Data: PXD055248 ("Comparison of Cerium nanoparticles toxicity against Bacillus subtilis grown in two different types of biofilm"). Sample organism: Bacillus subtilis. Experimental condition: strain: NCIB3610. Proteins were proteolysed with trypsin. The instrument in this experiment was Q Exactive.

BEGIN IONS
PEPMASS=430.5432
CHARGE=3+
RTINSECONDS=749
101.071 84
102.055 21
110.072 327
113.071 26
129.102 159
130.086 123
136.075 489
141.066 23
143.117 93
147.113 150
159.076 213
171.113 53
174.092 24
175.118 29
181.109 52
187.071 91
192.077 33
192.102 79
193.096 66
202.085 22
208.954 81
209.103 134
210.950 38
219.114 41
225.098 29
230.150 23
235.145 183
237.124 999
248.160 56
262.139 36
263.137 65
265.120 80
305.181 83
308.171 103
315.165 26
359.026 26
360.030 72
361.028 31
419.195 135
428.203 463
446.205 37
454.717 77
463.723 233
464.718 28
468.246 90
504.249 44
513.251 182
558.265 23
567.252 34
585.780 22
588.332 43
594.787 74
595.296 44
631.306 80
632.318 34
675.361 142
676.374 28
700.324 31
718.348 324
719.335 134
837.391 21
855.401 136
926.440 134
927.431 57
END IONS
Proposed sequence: TYVAHSYYGTK [secure, 99%]
Calculated monoisotopic mass: 1288.6088 Da
Intensity explained: 79%
Bond coverage: 10 of 10
Measured neutral mass: 1288.608 Da
Stretches of unproven order: none
Marked peaks:
110.07: Imm-H
129.10: y1-H2O
130.09: y1-NH3
136.08: Imm-Y
141.07: internal GT-H2O
143.12: internal VA-CO
147.11: y1
159.08: internal GT
171.11: internal VA
181.11: internal AH-CO
209.10: internal AH
225.10: internal HS
230.15: y2-H2O
235.15: internal YV-CO
237.12: a2
248.16: y2
263.14: internal YV
265.12: b2
305.18: y3
308.17: internal VAH
419.20: y7-H2O^2
428.20: y7^2
454.72: y8-H2O^2
463.72: y8^2
468.25: y4
504.25: y9-H2O^2
513.25: y9^2
585.78: y10-H2O^2
594.79: y10^2
631.31: y5
700.32: y6-H2O
718.35: y6
837.39: y7-H2O
855.40: y7
926.44: y8